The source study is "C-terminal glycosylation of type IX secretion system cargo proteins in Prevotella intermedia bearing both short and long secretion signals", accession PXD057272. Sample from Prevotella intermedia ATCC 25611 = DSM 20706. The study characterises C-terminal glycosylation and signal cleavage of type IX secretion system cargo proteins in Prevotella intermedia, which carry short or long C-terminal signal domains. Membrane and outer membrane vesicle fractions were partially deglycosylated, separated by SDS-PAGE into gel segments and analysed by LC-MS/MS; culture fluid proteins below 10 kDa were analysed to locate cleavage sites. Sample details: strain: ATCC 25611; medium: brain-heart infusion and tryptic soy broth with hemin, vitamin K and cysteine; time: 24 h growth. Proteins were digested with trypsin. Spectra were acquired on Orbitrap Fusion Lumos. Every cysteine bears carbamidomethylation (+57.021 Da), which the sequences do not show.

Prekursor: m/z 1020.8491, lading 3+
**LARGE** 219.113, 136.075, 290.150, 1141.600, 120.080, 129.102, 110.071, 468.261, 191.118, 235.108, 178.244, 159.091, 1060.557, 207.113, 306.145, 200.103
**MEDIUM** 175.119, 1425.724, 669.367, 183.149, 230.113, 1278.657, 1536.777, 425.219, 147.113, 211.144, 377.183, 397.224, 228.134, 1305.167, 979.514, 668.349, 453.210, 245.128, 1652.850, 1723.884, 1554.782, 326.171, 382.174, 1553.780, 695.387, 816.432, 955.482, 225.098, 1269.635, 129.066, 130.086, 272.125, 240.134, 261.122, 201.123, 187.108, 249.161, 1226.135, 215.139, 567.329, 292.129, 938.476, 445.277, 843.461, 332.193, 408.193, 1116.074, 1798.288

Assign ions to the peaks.
- 110.071: imm(H)
- 120.080: imm(F)
- 129.102: y1-H2O
- 130.086: y1-NH3
- 136.075: imm(Y)
- 147.113: y1
- 159.091: imm(W)
- 183.149: internal PL-CO
- 187.108: y2-NH3
- 191.118: a2
- 201.123: internal SL
- 207.113: internal AY-CO
- 211.144: internal PL
- 219.113: b2
- 225.098: internal HS
- 228.134: internal VQ
- 230.113: internal TQ
- 235.108: internal AY
- 290.150: b3
- 306.145: internal AAY
- 326.171: internal PEV
- 332.193: y3
- 377.183: internal AAYA
- 397.224: internal PLW
- 425.219: a4
- 445.277: y4
- 453.210: b4
- 468.261: internal PLWA
- 567.329: internal PLWAV
- 669.367: y6
- 695.387: internal PLWAVQ
- 816.432: y7
- 955.482: y16^2+
- 1060.557: y18^2+
- 1116.074: y19-NH3^2+
- 1141.600: y10
- 1278.657: y11
- 1425.724: y12
- 1553.780: y13
- 1554.782: y13 M+1
- 1652.850: y14
- 1723.884: y15

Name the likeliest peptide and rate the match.
FAAYASTTQPLWAVQFHPEVFHSLQGK
Probability: 99%
Also possible: none found

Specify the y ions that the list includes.
y1, y3, y4, y6, y7, y10, y11, y12, y13, y14, y15, y16 and y18.